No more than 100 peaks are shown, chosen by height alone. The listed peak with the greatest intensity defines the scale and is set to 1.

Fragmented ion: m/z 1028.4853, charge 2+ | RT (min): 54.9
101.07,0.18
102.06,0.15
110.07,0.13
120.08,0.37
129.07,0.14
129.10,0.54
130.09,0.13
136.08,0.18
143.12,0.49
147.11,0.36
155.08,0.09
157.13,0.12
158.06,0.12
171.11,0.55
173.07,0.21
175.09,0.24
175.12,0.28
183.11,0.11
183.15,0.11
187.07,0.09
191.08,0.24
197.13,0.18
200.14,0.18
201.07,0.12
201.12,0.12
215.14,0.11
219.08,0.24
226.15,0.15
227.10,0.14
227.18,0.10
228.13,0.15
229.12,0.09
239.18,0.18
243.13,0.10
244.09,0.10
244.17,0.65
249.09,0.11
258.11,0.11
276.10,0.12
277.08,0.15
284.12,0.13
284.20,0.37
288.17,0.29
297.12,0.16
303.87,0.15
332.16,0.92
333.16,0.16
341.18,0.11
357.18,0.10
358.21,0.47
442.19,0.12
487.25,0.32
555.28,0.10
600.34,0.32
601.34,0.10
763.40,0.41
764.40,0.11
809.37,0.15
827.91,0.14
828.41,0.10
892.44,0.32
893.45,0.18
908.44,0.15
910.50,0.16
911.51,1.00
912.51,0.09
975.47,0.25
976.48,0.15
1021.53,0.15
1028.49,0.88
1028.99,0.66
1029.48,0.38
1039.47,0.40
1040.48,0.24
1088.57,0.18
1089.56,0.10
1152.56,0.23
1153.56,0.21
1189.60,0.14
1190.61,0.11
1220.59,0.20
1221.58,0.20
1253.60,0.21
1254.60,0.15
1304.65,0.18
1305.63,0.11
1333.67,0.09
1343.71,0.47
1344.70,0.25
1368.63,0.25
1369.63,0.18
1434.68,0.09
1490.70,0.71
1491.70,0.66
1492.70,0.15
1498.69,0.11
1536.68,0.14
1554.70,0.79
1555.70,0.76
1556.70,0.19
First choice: GIIW(+31.99)GEDTLM(+15.99)EYLENPK (strong)
Modified residues: dioxidation on W4 and oxidation on M10
Precursor mass error: +2.6 ppm
Share of listed intensity explained: 50%
Bond coverage: 14 of 16
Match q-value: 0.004
Measured neutral mass: 2054.956 Da
Peaks accounted for: 102.06 = imm. E, 129.10 = y1-H2O, 130.09 = y1-NH3, 136.08 = imm. Y, 143.12 = a2, 147.11 = y1, 171.11 = b2, 226.15 = y2-H2O, 244.17 = y2, 284.20 = b3, 341.18 = y3-NH3, 357.18 = LEN internal, 358.21 = y3, 487.25 = y4, 600.34 = y5, 601.34 = y5 13C, 763.40 = y6, 764.40 = y6 13C, 892.44 = y7, 893.45 = y7 13C, 975.47 = y8-CH4SO, 976.48 = y8-CH4SO 13C, 1039.47 = y8, 1040.48 = y8 13C, 1088.57 = y9-CH4SO, 1089.56 = y9-CH4SO 13C, 1152.56 = y9, 1153.56 = y9 13C, 1189.60 = y10-CH4SO, 1190.61 = y10-CH4SO 13C, 1253.60 = y10, 1254.60 = y10 13C, 1368.63 = y11, 1369.63 = y11 13C, 1490.70 = y13-CH4SO, 1491.70 = y13-CH4SO 13C, 1492.70 = y13-CH4SO 13C2, 1536.68 = y13-H2O, 1554.70 = y13, 1555.70 = y13 13C, 1556.70 = y13 13C2

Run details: The sample was obtained from Homo sapiens. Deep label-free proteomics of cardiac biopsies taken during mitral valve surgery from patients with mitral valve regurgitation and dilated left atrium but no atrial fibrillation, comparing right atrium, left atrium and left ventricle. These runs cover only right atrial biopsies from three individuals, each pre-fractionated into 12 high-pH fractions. Recorded for this sample: material: right atrium biopsy; clinical group: mitral valve regurgitation; fraction: 11. The protein sample was treated with trypsin for digestion. Recorded with HCD fragmentation (instrument: Q Exactive).